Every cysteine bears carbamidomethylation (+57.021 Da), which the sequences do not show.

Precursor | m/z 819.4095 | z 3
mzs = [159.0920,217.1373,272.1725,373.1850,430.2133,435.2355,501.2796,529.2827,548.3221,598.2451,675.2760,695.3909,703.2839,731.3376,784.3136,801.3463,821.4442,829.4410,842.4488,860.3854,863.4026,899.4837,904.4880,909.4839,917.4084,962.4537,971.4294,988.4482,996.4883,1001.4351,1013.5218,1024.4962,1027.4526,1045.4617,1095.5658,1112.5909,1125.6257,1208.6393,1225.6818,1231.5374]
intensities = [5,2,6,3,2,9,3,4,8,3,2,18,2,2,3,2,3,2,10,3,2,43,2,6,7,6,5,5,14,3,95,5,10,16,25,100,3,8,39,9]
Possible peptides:
- MIQGVSDEGAGWIVNGFFLYPR - 99%
Modifications: none
Calculated mass: 2455.1995 Da
Precursor error: +2.9 ppm
Backbone bonds with an ion: 17 of 21
Precursor neutral mass: 2455.207 Da
Labelled peaks: 1112.5909: y9; 1013.5218: y8; 899.4837: y7; 1225.6818: y10; 1095.5658: y9-17; 695.3909: y5; 1045.4617: b11; 996.4883: y8-17; 842.4488: y6; 1027.4526: b11-18; 435.2355: y3; 1231.5374: b12; 548.3221: y4; 1208.6393: y10-17; 917.4084: b9; 272.1725: y2; 971.4294: b10-17; 988.4482: b10; 159.0920: immonium W; 529.2827: b5; 860.3854: b8; 373.1850: b3; 217.1373: a2; 731.3376: b7; 430.2133: b4

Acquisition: The study covers Homo sapiens and Toxoplasma gondii RH. Sample details: strain: RH AP2XII-1 mAID / AP2XI-2 mAID; material: infected human foreskin fibroblast cells; genotype: AP2XII-1 and AP2XI-2 conditional double knockdown (auxin-inducible degron); treatment: indole-3-acetic acid (AP2 depletion); time: 48 h; medium: DMEM with 10% fetal bovine serum. For digestion, trypsin was used. What were the spectra measured on? Q Exactive HF.